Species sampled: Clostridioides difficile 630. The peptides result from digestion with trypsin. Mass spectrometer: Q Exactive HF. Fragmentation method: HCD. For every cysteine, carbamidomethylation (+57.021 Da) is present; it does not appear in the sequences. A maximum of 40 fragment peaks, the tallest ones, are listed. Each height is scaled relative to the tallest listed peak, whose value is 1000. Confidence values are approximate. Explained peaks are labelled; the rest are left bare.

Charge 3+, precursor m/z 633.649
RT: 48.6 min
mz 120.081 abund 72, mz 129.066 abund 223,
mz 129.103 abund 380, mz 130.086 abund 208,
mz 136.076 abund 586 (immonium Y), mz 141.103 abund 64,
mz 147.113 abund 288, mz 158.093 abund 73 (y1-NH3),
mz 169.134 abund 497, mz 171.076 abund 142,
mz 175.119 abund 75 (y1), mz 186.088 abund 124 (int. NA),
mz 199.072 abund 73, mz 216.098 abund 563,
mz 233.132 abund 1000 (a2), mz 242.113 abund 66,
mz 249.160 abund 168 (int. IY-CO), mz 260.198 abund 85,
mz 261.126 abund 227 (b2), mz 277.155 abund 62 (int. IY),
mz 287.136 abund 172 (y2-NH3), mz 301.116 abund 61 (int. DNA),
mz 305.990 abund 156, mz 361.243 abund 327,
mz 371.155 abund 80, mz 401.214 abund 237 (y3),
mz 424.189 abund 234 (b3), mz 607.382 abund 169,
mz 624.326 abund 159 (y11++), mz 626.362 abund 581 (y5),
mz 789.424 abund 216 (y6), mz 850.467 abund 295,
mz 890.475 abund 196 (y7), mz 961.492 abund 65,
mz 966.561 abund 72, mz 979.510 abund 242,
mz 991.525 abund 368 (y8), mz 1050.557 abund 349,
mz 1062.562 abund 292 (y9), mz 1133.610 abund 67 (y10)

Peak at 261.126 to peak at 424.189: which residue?
The separation is 163.063, consistent with tyrosine (Y) at residue mass 163.063.

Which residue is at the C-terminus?
Arginine, i.e. R.

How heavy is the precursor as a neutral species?
1897.925 Da, calculated as (m/z − 1.00728) × 3.

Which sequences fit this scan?
M(ox)IYLDNAATTYPKPER
P(correct): 99%
Likely co-fragmented peptide: TNAENEFVTIK, 2+, precursor 633.32. Ions: 147.113: y1, 216.098: b2, 260.198: y2, 361.243: y3, 607.382: y5, 850.467: y7, 979.510: y8